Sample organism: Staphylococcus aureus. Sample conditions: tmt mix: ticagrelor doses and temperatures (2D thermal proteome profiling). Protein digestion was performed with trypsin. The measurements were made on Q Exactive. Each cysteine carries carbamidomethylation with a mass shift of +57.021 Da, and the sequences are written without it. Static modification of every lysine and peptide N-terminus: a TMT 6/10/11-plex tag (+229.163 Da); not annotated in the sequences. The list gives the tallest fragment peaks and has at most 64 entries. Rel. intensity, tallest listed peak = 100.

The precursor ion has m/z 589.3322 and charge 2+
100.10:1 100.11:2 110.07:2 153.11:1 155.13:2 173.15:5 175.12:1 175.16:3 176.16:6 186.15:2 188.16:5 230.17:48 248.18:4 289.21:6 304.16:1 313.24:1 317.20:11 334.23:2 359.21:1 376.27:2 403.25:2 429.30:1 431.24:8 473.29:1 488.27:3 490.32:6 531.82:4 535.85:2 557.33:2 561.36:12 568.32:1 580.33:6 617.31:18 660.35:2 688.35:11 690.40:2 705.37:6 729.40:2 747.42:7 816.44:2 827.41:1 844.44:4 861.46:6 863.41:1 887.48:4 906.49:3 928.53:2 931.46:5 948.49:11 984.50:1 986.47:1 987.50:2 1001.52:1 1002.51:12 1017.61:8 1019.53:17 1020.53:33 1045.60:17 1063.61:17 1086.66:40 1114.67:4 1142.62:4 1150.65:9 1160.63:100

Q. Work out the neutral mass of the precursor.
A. By the relation M = (m/z − 1.00728) × 2, M is 1176.650 Da.

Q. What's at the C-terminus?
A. Asparagine (N)

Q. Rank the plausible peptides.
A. SNGEAKN, 0.99

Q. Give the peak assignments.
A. 230.17 intact tag, 617.31 b4, 1045.60 b6, 561.36 y3, 688.35 b5, 317.20 b1, 1017.61 a6, 431.24 b2, 747.42 y5, 861.46 y6, 580.33 parent-H2O++, 490.32 y2, 289.21 a1, 844.44 y6-NH3, 488.27 b3, 660.35 a5, 729.40 y5-H2O, 690.40 y4, 403.25 a2, 473.29 y2-NH3

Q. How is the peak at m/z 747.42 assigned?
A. The peak at m/z 747.42 is assigned to y5, which represents the last 5 residues (GEAKN), charge 1+.